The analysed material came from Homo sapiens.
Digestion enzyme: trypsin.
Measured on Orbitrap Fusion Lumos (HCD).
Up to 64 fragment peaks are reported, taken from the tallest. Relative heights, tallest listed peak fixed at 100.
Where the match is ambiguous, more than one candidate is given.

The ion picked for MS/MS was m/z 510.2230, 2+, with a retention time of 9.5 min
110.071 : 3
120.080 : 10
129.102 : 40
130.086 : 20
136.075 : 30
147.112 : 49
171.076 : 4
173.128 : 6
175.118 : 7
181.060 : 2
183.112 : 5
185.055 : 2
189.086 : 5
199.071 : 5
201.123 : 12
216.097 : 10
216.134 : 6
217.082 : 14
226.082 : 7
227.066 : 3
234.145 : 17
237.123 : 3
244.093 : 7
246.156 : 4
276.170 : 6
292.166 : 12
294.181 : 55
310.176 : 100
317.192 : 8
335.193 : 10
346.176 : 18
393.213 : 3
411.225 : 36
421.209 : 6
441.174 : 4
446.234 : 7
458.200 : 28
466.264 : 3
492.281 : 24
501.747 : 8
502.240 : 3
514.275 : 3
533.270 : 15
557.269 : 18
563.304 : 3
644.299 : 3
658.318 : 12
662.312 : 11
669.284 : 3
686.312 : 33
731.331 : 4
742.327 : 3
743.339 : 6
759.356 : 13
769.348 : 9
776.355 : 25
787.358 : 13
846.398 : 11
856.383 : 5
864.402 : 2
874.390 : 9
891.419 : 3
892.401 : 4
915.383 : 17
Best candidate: NENESEAAR
Match probability: 0.90
Modified residues: none
Monoisotopic mass: 1018.4316 Da
Share of listed intensity explained: 13%
Bonds covered: 7 of 8
Protein: Vacuolar protein sorting-associated protein 4A (VPS4A, Q9UN37)
Location: 237-245
Taxon: Homo sapiens
Neutral mass: 1018.431 Da
Interpreted peaks: 175.118 = y1; 216.097 = a2; 226.082 = b2-H2O; 227.066 = b2-NH3; 244.093 = b2; 246.156 = y2; 317.192 = y3; 446.234 = y4; 533.270 = y5; 644.299 = y6-H2O; 662.312 = y6; 776.355 = y7
Apparently also in the isolation window: RGEDVETSK (2+, m/z 510.75): 147.112 = y1; 234.145 = y2; 335.193 = y3; 458.200 = b4; 557.269 = b5; 563.304 = y5; 686.312 = b6; 787.358 = b7; 874.390 = b8